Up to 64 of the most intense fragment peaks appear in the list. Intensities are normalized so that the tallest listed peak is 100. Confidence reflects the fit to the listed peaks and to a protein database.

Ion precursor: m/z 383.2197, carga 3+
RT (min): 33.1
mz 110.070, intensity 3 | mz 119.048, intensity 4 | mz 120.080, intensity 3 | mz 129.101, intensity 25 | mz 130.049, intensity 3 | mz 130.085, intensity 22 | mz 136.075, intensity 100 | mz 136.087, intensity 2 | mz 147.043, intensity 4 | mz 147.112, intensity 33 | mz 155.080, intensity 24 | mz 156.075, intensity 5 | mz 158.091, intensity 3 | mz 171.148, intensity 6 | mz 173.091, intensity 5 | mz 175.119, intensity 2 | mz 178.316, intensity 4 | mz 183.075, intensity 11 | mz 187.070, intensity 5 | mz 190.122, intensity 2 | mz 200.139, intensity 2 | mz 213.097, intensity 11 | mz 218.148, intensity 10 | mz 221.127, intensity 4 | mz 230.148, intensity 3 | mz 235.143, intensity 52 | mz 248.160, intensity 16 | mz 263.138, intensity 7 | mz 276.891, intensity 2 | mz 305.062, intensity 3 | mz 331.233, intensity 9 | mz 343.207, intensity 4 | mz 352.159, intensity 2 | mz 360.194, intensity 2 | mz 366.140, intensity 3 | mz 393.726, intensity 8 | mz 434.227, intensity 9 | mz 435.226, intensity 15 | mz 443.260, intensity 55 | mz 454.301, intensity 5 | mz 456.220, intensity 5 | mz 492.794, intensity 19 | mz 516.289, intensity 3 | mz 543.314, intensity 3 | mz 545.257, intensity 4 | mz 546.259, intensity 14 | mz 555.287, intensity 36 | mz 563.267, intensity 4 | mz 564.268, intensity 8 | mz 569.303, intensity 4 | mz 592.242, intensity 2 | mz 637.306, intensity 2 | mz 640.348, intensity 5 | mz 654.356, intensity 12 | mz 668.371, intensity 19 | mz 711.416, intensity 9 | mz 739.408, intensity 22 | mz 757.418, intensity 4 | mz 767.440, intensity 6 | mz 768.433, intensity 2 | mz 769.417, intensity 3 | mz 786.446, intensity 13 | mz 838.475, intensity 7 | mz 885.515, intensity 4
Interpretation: YVVSRPDLAK
Confidence: 99%
Mods: none | Elemental formula: C52H86N14O15 | Calculated monoisotopic mass: 1146.6397 Da | Explained intensity: 53% | Bonds covered: 7 of 9 | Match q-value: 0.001 | Neutral mass: 1146.637 Da | Order taken from the database: S4-R5, P6-D7
Assignments:
- 136.075: immonium Y
- 443.260: y8^2
- 235.143: a2
- 147.112: y1
- 129.101: y1-H2O
- 130.085: y1-NH3
- 492.794: y9^2
- 786.446: y7
- 218.148: y2
- 331.233: y3
- 393.726: y7^2
- 263.138: b2
- 456.220: SRPD internal
- 343.207: VSR internal
- 885.515: y8
- 769.417: y7-NH3
- 543.314: y5
- 768.433: y7-H2O
- 200.139: y2-H2O

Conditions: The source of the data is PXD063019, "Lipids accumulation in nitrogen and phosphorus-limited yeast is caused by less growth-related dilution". The study's record names Yarrowia lipolytica and Rhodotorula toruloides. Conditions of this sample: strain: IFO0880; material: cells; method: label-free data-dependent acquisition, Orbitrap Fusion Lumos. The digest was prepared with trypsin. These are HCD spectra.